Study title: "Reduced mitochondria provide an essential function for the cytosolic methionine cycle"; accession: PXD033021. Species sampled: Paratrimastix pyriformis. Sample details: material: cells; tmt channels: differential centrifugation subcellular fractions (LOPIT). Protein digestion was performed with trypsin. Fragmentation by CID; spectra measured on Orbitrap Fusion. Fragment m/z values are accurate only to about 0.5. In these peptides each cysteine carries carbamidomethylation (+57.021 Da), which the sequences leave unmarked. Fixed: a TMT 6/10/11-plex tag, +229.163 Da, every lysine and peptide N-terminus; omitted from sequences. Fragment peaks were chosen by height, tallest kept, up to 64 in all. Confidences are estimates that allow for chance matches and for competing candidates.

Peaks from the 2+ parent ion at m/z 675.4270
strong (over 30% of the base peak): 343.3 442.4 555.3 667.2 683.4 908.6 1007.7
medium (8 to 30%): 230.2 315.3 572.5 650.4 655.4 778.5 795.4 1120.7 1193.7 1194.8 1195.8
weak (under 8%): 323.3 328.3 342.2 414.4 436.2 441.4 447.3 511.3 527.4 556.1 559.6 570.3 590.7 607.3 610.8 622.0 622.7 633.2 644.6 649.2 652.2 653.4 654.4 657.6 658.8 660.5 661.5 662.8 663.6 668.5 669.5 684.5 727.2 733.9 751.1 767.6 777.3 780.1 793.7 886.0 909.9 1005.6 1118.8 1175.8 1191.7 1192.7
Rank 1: LVLQPPQLGR
Estimated confidence: very strong, 99%
Formula: C59[13C]4H109N16[15N]O15
Calculated monoisotopic mass: 1348.8394 Da
Fragment assignments:
  315.3 a1
  328.3 y3-NH3
  343.3 b1
  414.4 a2
  442.4 b2
  527.4 a3
  555.3 b3
  556.1 b3 iso1
  570.3 y5
  650.4 y6-NH3
  655.4 a4
  683.4 b4
  684.5 b4 iso1
  778.5 y7-NH3
  795.4 y7
  908.6 y8
  1005.6 b7
  1007.7 y9
  1118.8 b8
  1175.8 b9